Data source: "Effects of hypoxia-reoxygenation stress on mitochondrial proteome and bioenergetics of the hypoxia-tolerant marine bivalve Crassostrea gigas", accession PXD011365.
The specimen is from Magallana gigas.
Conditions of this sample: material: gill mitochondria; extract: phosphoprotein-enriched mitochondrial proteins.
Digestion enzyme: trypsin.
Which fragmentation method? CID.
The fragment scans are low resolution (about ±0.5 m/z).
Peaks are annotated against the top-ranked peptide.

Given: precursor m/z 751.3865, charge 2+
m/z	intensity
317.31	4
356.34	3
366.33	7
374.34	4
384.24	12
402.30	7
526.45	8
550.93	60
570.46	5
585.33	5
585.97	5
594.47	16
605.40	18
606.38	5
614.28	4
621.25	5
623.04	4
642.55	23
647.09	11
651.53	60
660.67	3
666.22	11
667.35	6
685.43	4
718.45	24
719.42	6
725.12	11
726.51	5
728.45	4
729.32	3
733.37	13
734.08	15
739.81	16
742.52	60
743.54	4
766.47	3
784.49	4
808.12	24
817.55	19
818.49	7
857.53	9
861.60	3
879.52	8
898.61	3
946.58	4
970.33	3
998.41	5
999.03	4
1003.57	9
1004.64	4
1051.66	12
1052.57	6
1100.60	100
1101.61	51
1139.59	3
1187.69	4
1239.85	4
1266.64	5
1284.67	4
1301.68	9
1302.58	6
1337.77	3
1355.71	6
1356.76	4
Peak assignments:
y(3): 317.31
y(5): 605.40
y(6): 718.45
y(7): 817.55
y(8): 946.58
y(9): 1003.57
y(10): 1100.60
y(10)^2: 550.93
y(11): 1187.69
y(11)^2: 594.47
y(12)^2: 623.04
y(13): 1301.68
y(13)^2: 651.53
b(5): 402.30
b(8): 685.43
b(9): 784.49
b(14): 1355.71
y(13)-18^2: 642.55
b(5)-18: 384.24
b(9)-18: 766.47
b(10)-18: 879.52
b(13)-18: 1266.64
b(14)-18: 1337.77
a(5): 374.34
precursor-18^2: 742.52
y(5) iso1: 606.38
y(6) iso1: 719.42
y(7) iso1: 818.49
y(9) iso1: 1004.64
y(10) iso1: 1101.61
y(13) iso1: 1302.58
b(14) iso1: 1356.76
Best candidate: SIGGSPGEVIC[+57.0215]QVAK - 0.99
Modifications: carbamidomethylation on C11 | Theoretical neutral mass: 1500.7606 Da | Precursor error: -1.5 ppm | Measured neutral mass: 1500.758 Da | Order taken from the database: S1-I2, C11-Q12, V13-A14